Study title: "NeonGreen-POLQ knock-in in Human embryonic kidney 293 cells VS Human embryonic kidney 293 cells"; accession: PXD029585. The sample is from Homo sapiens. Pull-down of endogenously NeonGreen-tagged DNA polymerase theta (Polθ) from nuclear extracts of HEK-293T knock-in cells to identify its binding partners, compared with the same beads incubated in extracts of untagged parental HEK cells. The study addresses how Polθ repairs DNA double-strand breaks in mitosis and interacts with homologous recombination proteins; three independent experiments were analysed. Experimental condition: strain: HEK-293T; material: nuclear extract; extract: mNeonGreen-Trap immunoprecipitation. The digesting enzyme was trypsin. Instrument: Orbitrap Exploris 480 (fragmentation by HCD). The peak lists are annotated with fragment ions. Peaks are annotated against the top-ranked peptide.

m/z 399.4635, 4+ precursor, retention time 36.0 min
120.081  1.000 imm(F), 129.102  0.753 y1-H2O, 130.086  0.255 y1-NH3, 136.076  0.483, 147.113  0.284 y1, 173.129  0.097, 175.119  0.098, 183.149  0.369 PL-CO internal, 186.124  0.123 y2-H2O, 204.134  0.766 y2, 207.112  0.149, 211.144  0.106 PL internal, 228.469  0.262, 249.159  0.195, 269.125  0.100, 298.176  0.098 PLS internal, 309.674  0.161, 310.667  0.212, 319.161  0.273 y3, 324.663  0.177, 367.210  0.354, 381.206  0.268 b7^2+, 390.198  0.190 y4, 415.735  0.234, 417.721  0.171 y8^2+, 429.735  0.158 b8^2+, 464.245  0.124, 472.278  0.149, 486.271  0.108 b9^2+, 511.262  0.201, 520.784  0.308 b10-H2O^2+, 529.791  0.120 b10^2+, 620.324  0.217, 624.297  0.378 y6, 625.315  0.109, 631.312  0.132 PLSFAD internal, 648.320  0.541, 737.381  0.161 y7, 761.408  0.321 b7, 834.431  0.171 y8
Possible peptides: {"IERPGAHPLSFADGK": "secure, 99%"}
Elemental formula: C71H111N21O21 | Intensity explained: 63% | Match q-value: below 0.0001 | Source protein: E3 ubiquitin-protein ligase UHRF2 (UHRF2, Q96PU4) | Neutral mass: 1593.825 Da